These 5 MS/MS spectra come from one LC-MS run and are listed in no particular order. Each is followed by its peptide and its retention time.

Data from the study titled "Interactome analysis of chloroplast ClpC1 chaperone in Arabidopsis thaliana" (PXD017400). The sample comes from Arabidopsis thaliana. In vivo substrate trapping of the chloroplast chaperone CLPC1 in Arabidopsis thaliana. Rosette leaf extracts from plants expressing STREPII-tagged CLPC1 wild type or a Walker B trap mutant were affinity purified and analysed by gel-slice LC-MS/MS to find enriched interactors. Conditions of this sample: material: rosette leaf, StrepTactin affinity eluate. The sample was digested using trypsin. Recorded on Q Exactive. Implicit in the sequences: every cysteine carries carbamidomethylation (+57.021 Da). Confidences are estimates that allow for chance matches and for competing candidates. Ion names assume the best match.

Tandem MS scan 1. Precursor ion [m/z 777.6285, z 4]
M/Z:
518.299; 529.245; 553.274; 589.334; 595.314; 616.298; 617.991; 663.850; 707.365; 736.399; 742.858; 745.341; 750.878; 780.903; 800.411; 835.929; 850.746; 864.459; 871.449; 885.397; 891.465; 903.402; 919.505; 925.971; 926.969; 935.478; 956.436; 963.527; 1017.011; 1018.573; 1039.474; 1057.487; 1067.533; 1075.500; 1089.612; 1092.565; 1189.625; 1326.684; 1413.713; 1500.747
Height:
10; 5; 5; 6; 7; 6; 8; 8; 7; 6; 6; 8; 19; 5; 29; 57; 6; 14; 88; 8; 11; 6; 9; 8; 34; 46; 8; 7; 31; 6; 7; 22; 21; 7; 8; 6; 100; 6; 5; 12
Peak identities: {"518.299": "y6", "589.334": "y7", "595.314": "y13(2+)", "616.298": "b6", "663.850": "y14(2+)", "707.365": "y15(2+)", "736.399": "y8", "745.341": "b7", "750.878": "y16(2+)", "800.411": "y17(2+)", "835.929": "y18(2+)", "864.459": "y10", "871.449": "y19(2+)", "885.397": "b9-H2O", "903.402": "b9", "926.969": "y20-NH3(2+)", "935.478": "y20(2+)", "956.436": "b10-H2O", "963.527": "y11", "1017.011": "y21(2+)", "1057.487": "b11-H2O", "1067.533": "y22(2+)", "1075.500": "b11", "1092.565": "y12", "1189.625": "y13", "1326.684": "y14", "1413.713": "y15", "1500.747": "y16"}
Proposed peptide: TSVEQAEGTATYQAAVSSHPEVGAFAGGVSAK (0.99)
Retention time: 31.4 min

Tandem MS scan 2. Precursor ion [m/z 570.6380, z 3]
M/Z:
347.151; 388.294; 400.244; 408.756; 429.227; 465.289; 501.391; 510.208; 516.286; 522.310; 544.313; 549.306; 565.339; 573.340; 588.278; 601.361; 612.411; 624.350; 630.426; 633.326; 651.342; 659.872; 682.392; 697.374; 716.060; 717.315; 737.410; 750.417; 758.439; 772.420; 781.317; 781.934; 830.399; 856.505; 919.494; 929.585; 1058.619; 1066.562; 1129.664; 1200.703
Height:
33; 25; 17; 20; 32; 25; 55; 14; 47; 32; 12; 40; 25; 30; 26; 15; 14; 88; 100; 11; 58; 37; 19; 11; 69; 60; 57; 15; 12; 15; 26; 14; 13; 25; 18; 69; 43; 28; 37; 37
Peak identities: {"388.294": "y3", "400.244": "y6-NH3(2+)", "408.756": "y6(2+)", "465.289": "y7(2+)", "510.208": "b4", "549.306": "prec-CH4SO(3+)", "565.339": "y9(2+)", "588.278": "b6-CH4SO", "612.411": "y5-H2O", "630.426": "y5", "682.392": "y11(2+)", "737.410": "y12-H2O(2+)", "781.317": "b7", "781.934": "y13(2+)", "929.585": "y7", "1058.619": "y8", "1129.664": "y9", "1200.703": "y10"}
Proposed peptide: M(+15.99)AQYAAELWELLKK (0.99)
Retention time: 39.2 min

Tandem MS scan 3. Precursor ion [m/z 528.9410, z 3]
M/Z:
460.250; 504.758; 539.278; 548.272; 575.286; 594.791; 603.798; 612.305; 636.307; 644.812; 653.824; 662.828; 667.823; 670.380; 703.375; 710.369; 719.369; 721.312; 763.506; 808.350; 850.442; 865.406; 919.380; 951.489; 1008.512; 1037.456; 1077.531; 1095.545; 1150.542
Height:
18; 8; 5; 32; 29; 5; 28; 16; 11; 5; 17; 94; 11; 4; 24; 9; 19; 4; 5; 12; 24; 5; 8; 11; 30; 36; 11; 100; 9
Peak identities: {"460.250": "y4", "504.758": "y9(2+)", "548.272": "y10(2+)", "603.798": "y11-NH3(2+)", "612.305": "y11(2+)", "653.824": "y12-H2O(2+)", "662.828": "y12(2+)", "703.375": "y6", "710.369": "y13-H2O(2+)", "719.369": "y13(2+)", "850.442": "y7", "865.406": "b8-NH3", "951.489": "y8", "1008.512": "y9", "1077.531": "y10-H2O", "1095.545": "y10"}
Proposed peptide: FLTQSGTFKDGDLR (0.99)
Retention time: 24.7 min

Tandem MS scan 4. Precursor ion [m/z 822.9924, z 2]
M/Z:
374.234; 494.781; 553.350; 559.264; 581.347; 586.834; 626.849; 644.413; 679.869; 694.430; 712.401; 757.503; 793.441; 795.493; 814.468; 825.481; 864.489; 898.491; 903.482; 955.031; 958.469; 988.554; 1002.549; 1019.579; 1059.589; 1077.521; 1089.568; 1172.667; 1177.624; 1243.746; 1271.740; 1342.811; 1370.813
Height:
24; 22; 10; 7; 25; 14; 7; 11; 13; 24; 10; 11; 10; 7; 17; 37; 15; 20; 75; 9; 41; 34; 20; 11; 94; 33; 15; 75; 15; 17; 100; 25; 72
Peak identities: {"374.234": "y3", "494.781": "b8(2+)", "586.834": "b10(2+)", "712.401": "b6", "814.468": "prec-NH3(2+)", "825.481": "b7", "988.554": "b8", "1059.589": "b9", "1172.667": "b10", "1243.746": "a11", "1271.740": "b11", "1342.811": "a12", "1370.813": "b12"}
Proposed peptide: RALEEILYALVVQK (0.99)
Retention time: 43.4 min

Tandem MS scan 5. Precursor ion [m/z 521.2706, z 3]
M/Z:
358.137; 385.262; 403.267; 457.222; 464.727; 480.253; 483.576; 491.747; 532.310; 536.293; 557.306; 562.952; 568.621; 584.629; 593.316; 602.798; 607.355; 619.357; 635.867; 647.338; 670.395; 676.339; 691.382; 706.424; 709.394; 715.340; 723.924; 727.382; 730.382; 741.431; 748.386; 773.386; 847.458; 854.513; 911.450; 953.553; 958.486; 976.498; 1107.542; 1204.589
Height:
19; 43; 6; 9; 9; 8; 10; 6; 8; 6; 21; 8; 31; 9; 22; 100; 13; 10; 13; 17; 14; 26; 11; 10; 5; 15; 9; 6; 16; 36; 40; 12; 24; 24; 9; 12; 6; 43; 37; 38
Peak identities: {"403.267": "y4", "483.576": "y13(3+)", "532.310": "y5", "602.798": "y11(2+)", "647.338": "y6", "676.339": "y12(2+)", "730.382": "y7-H2O", "748.386": "y7", "847.458": "y8", "958.486": "y9-H2O", "976.498": "y9", "1107.542": "y10", "1204.589": "y11"}
Proposed peptide: IPFPMEVTDEKGAK (0.99)
Likely also present: ILKDHVIALGDPLR (3+, m/z 520.65): y5 557.306, b5 607.355, y6 670.395, b6 706.424, y7 741.431, y8 854.513
Retention time: 26.9 min